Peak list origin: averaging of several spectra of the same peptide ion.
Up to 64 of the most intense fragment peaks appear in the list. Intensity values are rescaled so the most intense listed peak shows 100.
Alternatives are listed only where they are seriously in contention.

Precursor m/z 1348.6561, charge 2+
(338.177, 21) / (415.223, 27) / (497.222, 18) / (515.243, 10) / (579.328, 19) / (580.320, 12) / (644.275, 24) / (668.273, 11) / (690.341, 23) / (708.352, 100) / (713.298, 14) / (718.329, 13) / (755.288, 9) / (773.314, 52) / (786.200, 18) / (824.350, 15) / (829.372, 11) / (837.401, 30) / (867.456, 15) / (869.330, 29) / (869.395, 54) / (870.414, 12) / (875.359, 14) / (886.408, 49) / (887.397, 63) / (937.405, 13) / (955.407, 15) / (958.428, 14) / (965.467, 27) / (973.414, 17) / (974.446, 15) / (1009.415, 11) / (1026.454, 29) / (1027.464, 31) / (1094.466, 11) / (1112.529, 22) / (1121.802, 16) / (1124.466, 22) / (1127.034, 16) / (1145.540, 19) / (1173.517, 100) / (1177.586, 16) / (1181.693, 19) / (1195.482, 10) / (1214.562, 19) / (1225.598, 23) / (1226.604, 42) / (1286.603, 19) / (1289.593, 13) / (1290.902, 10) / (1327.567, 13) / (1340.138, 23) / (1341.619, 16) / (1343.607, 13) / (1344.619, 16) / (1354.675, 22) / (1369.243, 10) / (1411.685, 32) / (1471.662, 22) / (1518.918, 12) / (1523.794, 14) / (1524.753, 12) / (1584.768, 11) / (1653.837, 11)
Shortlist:
* DLNTAEELSAELGQLFQEEQLYR | 0.99
Formula: C117H182N30O43; Calculated mass: 2695.2977 Da
Labelled peaks: y2 +YR (338.177), y4 +QL (579.328), y5 +E (708.352), y6 +E (837.401), y7 +Q (965.467), y8 +F (1112.529), y9 +L (1225.598), y12 +LGQ (1523.794), y19²⁺ (1127.034), y20²⁺ +T (1177.586), b5 (515.243), b6 +E (644.275), b7 +E (773.314), b8 +L (886.408), b9 +S (973.414), b11 +AE (1173.517), b12 +L (1286.603), b13 +G (1343.607), b14 +Q (1471.662), b15 +L (1584.768), y5-H2O (690.341), b5-H2O (497.222), b7-H2O (755.288), b8-NH3 (869.395), b9-H2O (955.407), b10-H2O (1026.454), b10-NH3 (1027.464), precursor-NH3²⁺ (1340.138), b13 iso1 (1344.619)

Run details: Sample species: Zea mays. The spectra were recorded with CID fragmentation.